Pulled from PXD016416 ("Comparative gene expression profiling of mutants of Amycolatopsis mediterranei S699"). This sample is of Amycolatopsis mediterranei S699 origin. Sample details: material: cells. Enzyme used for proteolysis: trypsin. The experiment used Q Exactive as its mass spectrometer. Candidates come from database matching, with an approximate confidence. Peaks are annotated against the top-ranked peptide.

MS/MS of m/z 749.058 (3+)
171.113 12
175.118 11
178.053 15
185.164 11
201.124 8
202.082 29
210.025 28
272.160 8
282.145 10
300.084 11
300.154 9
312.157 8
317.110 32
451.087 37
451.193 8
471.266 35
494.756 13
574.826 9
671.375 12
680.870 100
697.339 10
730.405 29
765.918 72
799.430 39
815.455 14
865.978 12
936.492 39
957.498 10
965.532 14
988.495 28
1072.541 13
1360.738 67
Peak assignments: 175.12 = y_1; 471.27 = y_4; 671.38 = y_6; 799.43 = y_7; 936.49 = y_8; 574.83 = y_10(2+); 1360.74 = y_12; 680.87 = y_12(2+); 730.41 = y_13(2+); 765.92 = y_14(2+); 815.46 = y_15(2+); 865.98 = y_16(2+); 202.08 = b_2; 317.11 = b_3; 300.08 = b_3-NH3; 171.11 = int. VA; 201.12 = int. TV; 272.16 = int. TVA; 282.15 = int. PTT-H2O; 300.15 = int. PTT
Candidate: SNDPTTVAVPDVLHQTVPQAR, firm
Modified residues: none
Formula: C96H157N29O33
Calculated monoisotopic mass: 2244.1499 Da
Explained intensity: 74%
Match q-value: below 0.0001
Neutral mass: 2244.152 Da
Order not fixed by the main ion series: S1-N2, P4-T5, P10-D11, V12-L13, T16-V17, P18-A20